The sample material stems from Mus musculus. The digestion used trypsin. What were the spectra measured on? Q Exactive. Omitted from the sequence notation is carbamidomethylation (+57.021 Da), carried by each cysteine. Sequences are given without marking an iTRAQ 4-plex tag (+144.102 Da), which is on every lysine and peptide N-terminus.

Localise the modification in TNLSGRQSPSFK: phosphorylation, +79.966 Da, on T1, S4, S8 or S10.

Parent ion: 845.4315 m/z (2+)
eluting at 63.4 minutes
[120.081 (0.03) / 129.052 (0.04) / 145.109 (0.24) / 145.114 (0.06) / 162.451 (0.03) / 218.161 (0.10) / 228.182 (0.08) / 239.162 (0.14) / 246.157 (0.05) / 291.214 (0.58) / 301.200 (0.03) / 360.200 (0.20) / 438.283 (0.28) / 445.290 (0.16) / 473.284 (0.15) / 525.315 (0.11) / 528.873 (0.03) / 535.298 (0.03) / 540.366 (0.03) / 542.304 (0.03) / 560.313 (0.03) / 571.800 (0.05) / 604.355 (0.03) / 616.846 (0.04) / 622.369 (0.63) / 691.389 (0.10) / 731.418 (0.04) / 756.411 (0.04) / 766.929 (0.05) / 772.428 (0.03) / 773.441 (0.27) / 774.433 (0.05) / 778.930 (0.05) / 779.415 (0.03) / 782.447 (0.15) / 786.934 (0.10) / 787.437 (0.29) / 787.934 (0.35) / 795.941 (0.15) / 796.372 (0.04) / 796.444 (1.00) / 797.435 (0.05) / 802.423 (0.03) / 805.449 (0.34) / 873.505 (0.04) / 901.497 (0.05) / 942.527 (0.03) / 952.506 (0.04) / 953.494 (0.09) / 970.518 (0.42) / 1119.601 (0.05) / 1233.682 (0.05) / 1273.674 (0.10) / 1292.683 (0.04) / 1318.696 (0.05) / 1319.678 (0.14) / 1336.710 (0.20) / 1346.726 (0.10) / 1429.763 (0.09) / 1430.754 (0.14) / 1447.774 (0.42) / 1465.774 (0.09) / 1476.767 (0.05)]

For y3 at 525.315 and y4 at 622.369, S8 gives a match and placement on S10 gives none. The signal assigned to b6 at 773.441 and b7 at 901.497 is compatible with S8 and not with S4. It is S8, and not T1, that fits b2 at 360.200, b3 at 473.284 and b6 at 773.441. The modification lies on S8, hence TNLSGRQS[Phospho]PSFK.

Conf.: 0.99
Ion assignments: F immonium 120.081 | tag ion 145.109 | a1 218.161 | b1 246.157 | y1 291.214 | b2 360.200 | y2 438.283 | a3 445.290 | b3 473.284 | y3 525.315 | b4-H2O 542.304 | b4 560.313 | y4-H2O 604.355 | y10-H3PO4^2 616.846 | y4 622.369 | y5-H3PO4 691.389 | b6-NH3 756.411 | b6 773.441 | prec-H3PO4^2 796.444 | a7 873.505 | b7 901.497 | b8-H3PO4 970.518 | y9-H3PO4 1119.601 | y11-H3PO4 1346.726